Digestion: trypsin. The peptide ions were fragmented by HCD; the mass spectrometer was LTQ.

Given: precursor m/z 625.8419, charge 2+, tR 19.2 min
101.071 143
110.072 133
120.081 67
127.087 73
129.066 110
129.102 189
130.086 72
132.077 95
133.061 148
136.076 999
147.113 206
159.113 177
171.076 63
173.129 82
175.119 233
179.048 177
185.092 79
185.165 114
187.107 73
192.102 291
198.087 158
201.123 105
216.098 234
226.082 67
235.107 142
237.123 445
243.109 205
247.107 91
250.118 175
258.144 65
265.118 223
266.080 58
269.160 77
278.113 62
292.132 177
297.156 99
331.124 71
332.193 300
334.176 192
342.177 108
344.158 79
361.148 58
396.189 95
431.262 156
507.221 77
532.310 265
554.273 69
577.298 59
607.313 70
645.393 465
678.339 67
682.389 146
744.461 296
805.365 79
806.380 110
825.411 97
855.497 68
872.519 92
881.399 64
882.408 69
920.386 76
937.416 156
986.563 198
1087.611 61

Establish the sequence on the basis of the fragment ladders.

For precursor m/z 625.8419 and charge 2+: neutral mass 1249.669 Da.

Beginning at water plus a proton (19.018), read the y ions from the C-terminus:
y1 147.113: +128.095 = K
y3 332.193: +185.080 = a gap, perhaps A + N, or G + Q
y4 431.262: +99.069 = V
y5 532.310: +101.048 = T
y6 645.393: +113.083 = L/I
y7 744.461: +99.068 = V
y8 872.519: +128.058 = Q
y9 986.563: +114.044 = N
y10 1087.611: +101.048 = T
From the last y ion to the intact peptide (MH+): 163.07 = Y

b ions in order from the N-terminus, measured from a proton (1.007):
b2 265.118: +264.111 = a gap, perhaps T + Y
b4 507.221: +242.103 = a gap, perhaps N + Q

These singly charged ions give only part of the sequence: YTNQVLTV<gap 185.080>K. Read L as L or I.

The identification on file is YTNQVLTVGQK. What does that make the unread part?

The gap of 185.080 is GQ, calculated 185.080.
Total: 1249.667 Da calculated, 1249.669 Da from the precursor.

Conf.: confident, 99%
Assignments: [(136.076, "imm. Y"), (645.393, "y6"), (237.123, "a2"), (332.193, "y3"), (744.461, "y7"), (532.310, "y5"), (216.098, "TN internal"), (265.118, "b2"), (147.113, "y1"), (243.109, "NQ internal"), (986.563, "y9"), (129.102, "y1-H2O"), (198.087, "TN-H2O internal"), (431.262, "y4"), (101.071, "imm. Q"), (342.177, "NQV internal"), (201.123, "TV internal"), (872.519, "y8"), (247.107, "b2-H2O"), (173.129, "TV-CO internal"), (344.158, "TNQ internal"), (507.221, "b4"), (130.086, "y1-NH3"), (855.497, "y8-NH3"), (258.144, "y2-NH3"), (1087.611, "y10"), (361.148, "b3-H2O")]